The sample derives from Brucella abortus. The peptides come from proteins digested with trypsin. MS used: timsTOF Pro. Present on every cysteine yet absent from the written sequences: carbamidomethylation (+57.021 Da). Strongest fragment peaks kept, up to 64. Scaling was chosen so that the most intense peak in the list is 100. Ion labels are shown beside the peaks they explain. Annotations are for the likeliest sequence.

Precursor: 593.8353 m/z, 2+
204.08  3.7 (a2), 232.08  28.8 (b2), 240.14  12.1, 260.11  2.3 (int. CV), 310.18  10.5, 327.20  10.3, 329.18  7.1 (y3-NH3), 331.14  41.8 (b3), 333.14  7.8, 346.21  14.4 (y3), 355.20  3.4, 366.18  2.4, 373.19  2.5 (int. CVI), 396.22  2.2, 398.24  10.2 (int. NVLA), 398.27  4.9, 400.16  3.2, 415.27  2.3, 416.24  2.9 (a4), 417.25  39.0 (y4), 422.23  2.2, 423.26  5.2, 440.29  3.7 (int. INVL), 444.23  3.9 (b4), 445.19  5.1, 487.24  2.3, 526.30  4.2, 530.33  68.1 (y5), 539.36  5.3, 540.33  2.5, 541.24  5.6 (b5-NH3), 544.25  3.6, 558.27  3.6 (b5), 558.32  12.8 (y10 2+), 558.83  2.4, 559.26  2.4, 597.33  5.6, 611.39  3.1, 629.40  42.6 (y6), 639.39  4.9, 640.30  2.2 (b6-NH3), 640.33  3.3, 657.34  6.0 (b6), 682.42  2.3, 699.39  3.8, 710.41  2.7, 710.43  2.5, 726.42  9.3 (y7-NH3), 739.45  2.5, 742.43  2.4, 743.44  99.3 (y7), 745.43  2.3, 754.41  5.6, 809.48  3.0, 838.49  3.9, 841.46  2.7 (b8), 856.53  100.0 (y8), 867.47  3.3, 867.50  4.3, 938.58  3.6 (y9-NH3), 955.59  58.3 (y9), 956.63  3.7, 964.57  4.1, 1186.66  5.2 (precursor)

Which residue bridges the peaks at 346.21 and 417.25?
The step is 71.04; alanine (A) has residue mass 71.04 and matches it.

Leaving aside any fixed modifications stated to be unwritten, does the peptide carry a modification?
No modifications to list.

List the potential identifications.
ACVINVLAQAK - firm, 99%

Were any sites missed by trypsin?
No site was missed.

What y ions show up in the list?
y3, y4, y5, y6, y7, y8, y9 and y10.

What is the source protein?
Endoribonuclease L-PSP/chorismate mutase-like domain-containing protein (BruAb1_1171, Q57CX4), residues 70 to 80.